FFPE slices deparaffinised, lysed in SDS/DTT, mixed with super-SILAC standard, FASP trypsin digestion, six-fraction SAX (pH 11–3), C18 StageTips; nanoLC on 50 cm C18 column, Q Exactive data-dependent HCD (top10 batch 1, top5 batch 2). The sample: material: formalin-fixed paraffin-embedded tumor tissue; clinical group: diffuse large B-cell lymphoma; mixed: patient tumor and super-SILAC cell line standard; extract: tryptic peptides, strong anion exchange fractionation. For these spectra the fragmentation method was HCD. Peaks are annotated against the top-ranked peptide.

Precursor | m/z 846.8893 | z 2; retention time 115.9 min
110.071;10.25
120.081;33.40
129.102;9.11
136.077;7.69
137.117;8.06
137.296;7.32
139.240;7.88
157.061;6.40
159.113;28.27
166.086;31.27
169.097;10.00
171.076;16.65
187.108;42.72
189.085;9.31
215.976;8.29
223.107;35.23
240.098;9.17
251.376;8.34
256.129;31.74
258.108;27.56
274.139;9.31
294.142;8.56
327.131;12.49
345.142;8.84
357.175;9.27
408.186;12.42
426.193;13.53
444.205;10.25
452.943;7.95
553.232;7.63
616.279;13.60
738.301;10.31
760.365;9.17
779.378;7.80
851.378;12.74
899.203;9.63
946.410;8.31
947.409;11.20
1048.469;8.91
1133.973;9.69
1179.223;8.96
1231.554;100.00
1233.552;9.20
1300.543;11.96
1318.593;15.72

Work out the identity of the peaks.
166.09 is y1 +F, 223.11 is y2 +G, 294.14 is y3 +A, 760.37 is y7, 946.41 is y9 +GE, 1231.55 is y12 +PST, 616.28 is y12^2, 1318.59 is y13 +S, 187.11 is b2 +VS, 274.14 is b3 +S, 169.10 is b2-H2O, 256.13 is b3-H2O, 357.18 is b4-H2O, 444.21 is b5-H2O, 159.11 is a2, 171.08 is ST-H2O internal, 189.09 is ST internal, 110.07 is immonium H, 120.08 is immonium F

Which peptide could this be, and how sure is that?
VSSTSPSTGEHELSAGF
Reliability: firm